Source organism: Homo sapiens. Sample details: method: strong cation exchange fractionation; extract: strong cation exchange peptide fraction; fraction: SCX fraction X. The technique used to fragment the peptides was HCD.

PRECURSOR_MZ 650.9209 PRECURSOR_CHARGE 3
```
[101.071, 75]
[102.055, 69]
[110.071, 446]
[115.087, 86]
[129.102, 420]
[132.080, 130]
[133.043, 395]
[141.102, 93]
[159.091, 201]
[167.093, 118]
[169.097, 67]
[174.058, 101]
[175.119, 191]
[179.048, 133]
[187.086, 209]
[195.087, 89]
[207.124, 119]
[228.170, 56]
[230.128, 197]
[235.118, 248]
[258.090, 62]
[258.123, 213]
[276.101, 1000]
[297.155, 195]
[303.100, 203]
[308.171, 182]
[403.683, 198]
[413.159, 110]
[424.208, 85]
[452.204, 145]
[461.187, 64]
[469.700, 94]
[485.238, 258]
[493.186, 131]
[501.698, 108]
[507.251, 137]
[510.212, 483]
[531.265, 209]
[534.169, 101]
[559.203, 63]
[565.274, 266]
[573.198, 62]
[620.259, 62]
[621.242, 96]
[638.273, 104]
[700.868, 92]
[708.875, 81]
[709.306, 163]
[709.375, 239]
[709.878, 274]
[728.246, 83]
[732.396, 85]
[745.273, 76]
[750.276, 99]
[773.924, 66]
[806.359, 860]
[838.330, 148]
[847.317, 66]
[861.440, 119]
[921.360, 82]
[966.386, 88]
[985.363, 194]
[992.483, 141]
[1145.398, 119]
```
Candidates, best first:
1) AWGHPC(cam)EM(ox)C(cam)PAQPHPC(cam) - 0.99
PTMs: carbamidomethylation on C6, oxidation on M8, carbamidomethylation on C9 and carbamidomethylation on C16 | Mass error: -1.1 ppm | Share of listed intensity explained: 65% | Source protein: Fibrillin-1 (FBN1, P35555) | Taxon: Homo sapiens | Residues whose order the peaks leave open: A1-W2, G3-H4, P5-E7
Identified fragments:
```
[101.071, 75] = imm(Q)
[102.055, 69] = imm(E)
[110.071, 446] = imm(H)
[115.087, 86] = ?
[129.102, 420] = ?
[132.080, 130] = ?
[133.043, 395] = imm(C(cam))
[141.102, 93] = internal PA-CO
[159.091, 201] = imm(W)
[167.093, 118] = internal GH-CO
[169.097, 67] = internal PA
[174.058, 101] = ?
[175.119, 191] = ?
[179.048, 133] = y1
[187.086, 209] = ?
[195.087, 89] = internal GH
[207.124, 119] = internal HP-CO
[228.170, 56] = ?
[230.128, 197] = a2
[235.118, 248] = internal HP
[258.090, 62] = y2-H2O
[258.123, 213] = b2
[276.101, 1000] = y2
[297.155, 195] = internal PAQ
[303.100, 203] = ?
[308.171, 182] = ?
[403.683, 198] = y7^2
[413.159, 110] = y3
[424.208, 85] = a4
[452.204, 145] = b4
[461.187, 64] = ?
[469.700, 94] = ?
[485.238, 258] = ?
[493.186, 131] = b8^2
[501.698, 108] = ?
[507.251, 137] = ?
[510.212, 483] = y4
[531.265, 209] = internal PAQPH
[534.169, 101] = internal PC(cam)EM(ox)
[559.203, 63] = ?
[565.274, 266] = ?
[573.198, 62] = b9^2
[620.259, 62] = ?
[621.242, 96] = y5-NH3
[638.273, 104] = y5
[700.868, 92] = ?
[708.875, 81] = ?
[709.306, 163] = y6
[709.375, 239] = ?
[709.878, 274] = ?
[728.246, 83] = ?
[732.396, 85] = ?
[745.273, 76] = ?
[750.276, 99] = y12^2
[773.924, 66] = ?
[806.359, 860] = y7
[838.330, 148] = b7
[847.317, 66] = y14^2
[861.440, 119] = ?
[921.360, 82] = b8-CH4SO
[966.386, 88] = y8
[985.363, 194] = b8
[992.483, 141] = ?
[1145.398, 119] = b9
```